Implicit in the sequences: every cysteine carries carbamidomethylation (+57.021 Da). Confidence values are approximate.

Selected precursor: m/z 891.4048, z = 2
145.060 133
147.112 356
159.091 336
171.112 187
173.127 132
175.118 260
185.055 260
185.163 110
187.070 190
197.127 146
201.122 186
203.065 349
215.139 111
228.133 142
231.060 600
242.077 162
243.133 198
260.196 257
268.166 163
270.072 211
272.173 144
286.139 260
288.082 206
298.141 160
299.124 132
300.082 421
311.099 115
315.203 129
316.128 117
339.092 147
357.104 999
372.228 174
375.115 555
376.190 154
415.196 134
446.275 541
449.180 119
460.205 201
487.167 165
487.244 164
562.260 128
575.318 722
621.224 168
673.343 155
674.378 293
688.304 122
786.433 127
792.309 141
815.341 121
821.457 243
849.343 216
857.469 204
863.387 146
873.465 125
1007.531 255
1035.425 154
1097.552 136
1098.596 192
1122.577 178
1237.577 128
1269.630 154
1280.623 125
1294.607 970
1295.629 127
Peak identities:
m/z 357.104: b4-H2O
m/z 1294.607: y10
m/z 575.318: y4
m/z 231.060: b2
m/z 375.115: b4
m/z 446.275: y3
m/z 300.082: b3-H2O
m/z 147.112: y1
m/z 203.065: a2
m/z 159.091: imm W
m/z 674.378: y5
m/z 286.139: int. IGD
m/z 260.196: y2
m/z 1007.531: y7
m/z 821.457: y6
m/z 288.082: int. GDD
m/z 171.112: int. GI
m/z 1122.577: y8
m/z 228.133: int. GIG
m/z 415.196: int. VEW
m/z 145.060: int. SG
m/z 1237.577: y9
m/z 562.260: int. WFVE
m/z 449.180: int. DWF
m/z 316.128: int. EW
Top candidate: DDSGIGDDWFVEWIK
ID confidence: 99%
PTMs: none
Elemental formula: C82H112N18O27
Theoretical neutral mass: 1780.7944 Da
Precursor error: +0.3 ppm
Bonds covered: 12 of 14
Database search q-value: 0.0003

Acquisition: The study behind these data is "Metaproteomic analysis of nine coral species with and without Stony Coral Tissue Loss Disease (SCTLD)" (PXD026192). Sample details: organism: Dichocoenia stokesii; material: coral nubbin (tissue with skeleton). Digestion: trypsin. The spectra were recorded on Orbitrap Fusion Lumos.